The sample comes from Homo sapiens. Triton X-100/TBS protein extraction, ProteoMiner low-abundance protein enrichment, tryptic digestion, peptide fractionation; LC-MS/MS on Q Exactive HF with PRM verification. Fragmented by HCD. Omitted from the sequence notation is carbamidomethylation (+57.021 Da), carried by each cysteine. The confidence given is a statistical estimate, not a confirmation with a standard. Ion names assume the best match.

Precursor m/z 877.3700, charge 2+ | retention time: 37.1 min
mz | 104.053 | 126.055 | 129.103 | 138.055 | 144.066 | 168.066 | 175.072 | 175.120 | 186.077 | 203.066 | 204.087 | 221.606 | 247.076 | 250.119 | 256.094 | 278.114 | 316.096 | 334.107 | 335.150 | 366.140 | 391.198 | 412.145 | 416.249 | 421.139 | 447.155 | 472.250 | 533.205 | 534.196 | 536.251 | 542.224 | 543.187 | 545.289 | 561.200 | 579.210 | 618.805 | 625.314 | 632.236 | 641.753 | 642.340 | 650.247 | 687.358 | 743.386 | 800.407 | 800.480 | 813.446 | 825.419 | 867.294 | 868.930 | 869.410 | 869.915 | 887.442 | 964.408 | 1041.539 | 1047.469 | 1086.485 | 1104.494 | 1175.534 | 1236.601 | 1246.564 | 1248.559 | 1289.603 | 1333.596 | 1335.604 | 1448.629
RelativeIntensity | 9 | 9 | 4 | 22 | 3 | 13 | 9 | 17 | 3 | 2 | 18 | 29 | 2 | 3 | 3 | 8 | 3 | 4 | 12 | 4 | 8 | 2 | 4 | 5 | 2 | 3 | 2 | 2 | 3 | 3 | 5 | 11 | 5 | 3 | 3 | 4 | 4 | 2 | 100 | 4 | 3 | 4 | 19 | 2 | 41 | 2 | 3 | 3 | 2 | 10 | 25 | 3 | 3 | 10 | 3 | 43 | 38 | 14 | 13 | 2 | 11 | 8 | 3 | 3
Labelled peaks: immonium M (104.053), b2 (175.072), y1 (175.120), int(DS) (203.066), int(MD) (247.076), a3 (278.114), int(SMD-H2O) (316.096), int(SMD) (334.107), y2 (335.150), b4 (421.139), y4 (545.289), b6-H2O (561.200), b6 (579.210), y5-NH3 (625.314), b7-H2O (632.236), y5 (642.340), b7 (650.247), y6 (743.386), y7 (800.407), b9 (867.294), y8 (887.442), y9 (1047.469), y10-H2O (1086.485), y10 (1104.494), y11 (1175.534), y12 (1246.564), y13 (1333.596), y14 (1448.629)
Candidate sequences: {"SSMDSAAGCSGTPPICR": "confident"}
Modifications: only the fixed ones
Precursor mass error: +1.4 ppm
Matched intensity: 60%
Protein match: Neurofibromin (NF1, P21359)
Location: 665-681
Taxon: Homo sapiens
Neutral mass: 1752.725 Da
Order not fixed by the main ion series: P14-I15